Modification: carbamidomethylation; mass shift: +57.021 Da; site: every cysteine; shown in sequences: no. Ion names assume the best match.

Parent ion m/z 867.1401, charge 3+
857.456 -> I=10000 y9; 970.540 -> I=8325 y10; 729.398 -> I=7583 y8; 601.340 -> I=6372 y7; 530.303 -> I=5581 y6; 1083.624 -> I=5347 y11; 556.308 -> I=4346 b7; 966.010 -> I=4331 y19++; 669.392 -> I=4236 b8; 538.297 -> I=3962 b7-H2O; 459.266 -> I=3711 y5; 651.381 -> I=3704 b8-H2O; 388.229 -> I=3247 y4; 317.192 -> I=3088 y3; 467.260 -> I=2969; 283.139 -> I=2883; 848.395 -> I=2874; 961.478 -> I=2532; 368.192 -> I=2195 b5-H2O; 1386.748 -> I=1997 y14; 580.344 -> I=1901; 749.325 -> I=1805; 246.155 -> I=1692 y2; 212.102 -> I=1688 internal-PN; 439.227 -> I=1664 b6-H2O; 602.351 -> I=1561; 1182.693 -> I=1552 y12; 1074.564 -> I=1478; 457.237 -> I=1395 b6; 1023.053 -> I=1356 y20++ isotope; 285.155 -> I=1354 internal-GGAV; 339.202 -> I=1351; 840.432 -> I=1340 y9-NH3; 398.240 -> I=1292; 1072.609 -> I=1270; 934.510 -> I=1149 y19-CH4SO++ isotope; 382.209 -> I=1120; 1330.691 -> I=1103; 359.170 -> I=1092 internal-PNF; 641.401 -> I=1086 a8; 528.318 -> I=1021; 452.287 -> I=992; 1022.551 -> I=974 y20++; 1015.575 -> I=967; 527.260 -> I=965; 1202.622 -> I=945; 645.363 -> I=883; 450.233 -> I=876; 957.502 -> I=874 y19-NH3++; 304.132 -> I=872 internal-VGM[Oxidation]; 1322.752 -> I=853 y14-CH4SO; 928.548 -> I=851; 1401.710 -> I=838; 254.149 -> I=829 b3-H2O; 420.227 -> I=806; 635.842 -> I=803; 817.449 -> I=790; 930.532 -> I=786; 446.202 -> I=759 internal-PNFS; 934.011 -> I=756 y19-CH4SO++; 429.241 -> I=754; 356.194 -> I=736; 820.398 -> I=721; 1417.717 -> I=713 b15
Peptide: ASIGGAVIPNFSVGM[Oxidation]VLLQQAAAAAAR
ID confidence: high, 99%
Alternatives: none
Mods: oxidation on M15 | Elemental formula: C114H191N33O34S | Share of listed intensity explained: 73% | Backbone bonds with an ion: 15 of 26

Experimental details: Sample conditions: organism: Synechococcus; treatment: uninfected. Proteins were subjected to digestion with trypsin. Recorded with HCD fragmentation (instrument: Q Exactive).